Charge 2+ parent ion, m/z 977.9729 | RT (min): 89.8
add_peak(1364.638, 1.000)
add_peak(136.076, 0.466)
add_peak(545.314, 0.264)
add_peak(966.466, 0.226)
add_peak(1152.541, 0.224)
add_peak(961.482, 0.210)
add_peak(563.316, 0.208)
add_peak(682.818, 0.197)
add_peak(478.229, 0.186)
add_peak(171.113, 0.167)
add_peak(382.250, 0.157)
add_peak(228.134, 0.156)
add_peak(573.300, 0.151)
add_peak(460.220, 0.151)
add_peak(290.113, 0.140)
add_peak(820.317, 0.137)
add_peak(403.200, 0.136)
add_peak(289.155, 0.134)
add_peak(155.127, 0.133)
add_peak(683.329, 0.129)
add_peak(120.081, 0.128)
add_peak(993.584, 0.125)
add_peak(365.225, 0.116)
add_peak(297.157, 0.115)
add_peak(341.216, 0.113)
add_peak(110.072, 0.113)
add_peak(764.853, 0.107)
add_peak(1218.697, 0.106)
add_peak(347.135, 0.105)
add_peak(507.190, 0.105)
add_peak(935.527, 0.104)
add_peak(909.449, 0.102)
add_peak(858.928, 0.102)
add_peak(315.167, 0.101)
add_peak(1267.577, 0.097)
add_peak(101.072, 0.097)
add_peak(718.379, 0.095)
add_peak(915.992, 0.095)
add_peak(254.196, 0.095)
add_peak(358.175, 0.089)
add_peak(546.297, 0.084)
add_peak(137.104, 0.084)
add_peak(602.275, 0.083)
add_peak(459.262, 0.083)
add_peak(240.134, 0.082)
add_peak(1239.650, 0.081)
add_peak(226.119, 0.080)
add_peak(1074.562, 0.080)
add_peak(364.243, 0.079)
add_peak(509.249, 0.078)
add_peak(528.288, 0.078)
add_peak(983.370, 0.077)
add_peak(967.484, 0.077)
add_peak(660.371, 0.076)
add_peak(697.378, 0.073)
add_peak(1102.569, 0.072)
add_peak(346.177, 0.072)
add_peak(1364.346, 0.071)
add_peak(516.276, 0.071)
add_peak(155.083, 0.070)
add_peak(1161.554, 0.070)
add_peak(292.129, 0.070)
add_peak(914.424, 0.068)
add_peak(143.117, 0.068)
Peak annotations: 155.127 y1, 254.196 y2, 382.250 y3, 545.314 y4, 909.449 y7, 966.466 y8, 1152.541 y9, 1267.577 y10, 1364.638 y11, 682.818 y11 2+, 171.113 b2, 341.216 b4, 364.243 y3-H2O, 365.225 y3-NH3, 528.288 y4-NH3, 573.300 b6-H2O, 143.117 a2, 228.134 QV internal, 292.129 YQ internal, 315.167 GLGS internal, 101.072 imm. Q, 136.076 imm. Y
Shortlist: {"LGLGSYPDWGSNYYQVK[+8.0142]": "near certain"}
Molecular formula: C85[13C]6H127N19[15N]2O27
Mass error: -2.0 ppm
Matched intensity: 49%
Cleavages seen: 11 of 16
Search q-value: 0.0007
From protein: FAD synthase (FLAD1, Q8NFF5)
Protein positions: 308-324
Organism: Homo sapiens
Neutral mass: 1953.931 Da

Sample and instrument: The sample under study is from Homo sapiens. Sample conditions: strain: SNU-1; material: cells; health: stomach cancer; fraction: fraction 7. The peptides come from proteins digested with trypsin. The instrument was Q Exactive, and the fragmentation method was HCD.